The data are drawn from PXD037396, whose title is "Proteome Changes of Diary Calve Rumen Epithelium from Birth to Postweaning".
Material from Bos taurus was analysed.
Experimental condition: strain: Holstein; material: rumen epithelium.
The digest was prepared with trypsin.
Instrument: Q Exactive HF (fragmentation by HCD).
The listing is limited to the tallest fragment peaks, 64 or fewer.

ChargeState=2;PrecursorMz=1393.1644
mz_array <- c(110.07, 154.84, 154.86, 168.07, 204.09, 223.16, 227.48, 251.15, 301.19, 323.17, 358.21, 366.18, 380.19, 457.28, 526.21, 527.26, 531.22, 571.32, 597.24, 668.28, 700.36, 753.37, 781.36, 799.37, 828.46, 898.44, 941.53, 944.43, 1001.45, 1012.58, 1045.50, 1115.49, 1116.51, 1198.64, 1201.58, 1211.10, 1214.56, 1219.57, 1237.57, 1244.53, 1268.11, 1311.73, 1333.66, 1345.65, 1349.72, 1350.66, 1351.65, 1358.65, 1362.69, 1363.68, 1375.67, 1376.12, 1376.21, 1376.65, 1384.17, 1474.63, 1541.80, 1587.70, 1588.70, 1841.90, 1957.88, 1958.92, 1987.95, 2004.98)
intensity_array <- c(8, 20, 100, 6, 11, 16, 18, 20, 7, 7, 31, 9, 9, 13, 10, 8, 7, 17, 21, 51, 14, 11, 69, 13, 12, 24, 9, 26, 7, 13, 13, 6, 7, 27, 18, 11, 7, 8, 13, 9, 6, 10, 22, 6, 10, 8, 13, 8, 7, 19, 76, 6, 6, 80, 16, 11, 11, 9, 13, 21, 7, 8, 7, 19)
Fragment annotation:
301.19 y3 +PGK
358.21 y4 +G
457.28 y5 +V
571.32 y6 +N
700.36 y7 +E
828.46 y8 +K
941.53 y9 +L
1012.58 y10 +A
1198.64 y12 +GE
1311.73 y13 +I
1541.80 y15 +TE
1841.90 y18 +GNE
2004.98 y19 +Y
1268.11 y24++
251.15 b2 +HI
366.18 b3 +D
526.21 b4 +C[Carbamidomethyl]
597.24 b5 +A
668.28 b6 +A
781.36 b7 +I
944.43 b8 +Y
1001.45 b9 +G
1115.49 b10 +N
1244.53 b11 +E
1474.63 b13 +TE
1587.70 b14 +I
1957.88 b18
1214.56 b22++
1987.95 y19-NH3
1201.58 y23-H2O++
223.16 a2
753.37 a7
1384.17 prec-H2O++
110.07 imm. H
1588.70 b14 13C
Proposed peptide: HIDC[Carbamidomethyl]AAIYGNETEIGEALKENVGPGK (high)
Calculated monoisotopic mass: 2784.3389 Da; Error: -8.8 ppm; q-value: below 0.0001; From protein: Aldo-keto reductase family 1 member A1 (AKR1A1, Q3ZCJ2); Location: 43-68; Observed mass: 2784.314 Da; Residues the ladder does not order: H1-I2, T12-E13, G15-E16, P24-K26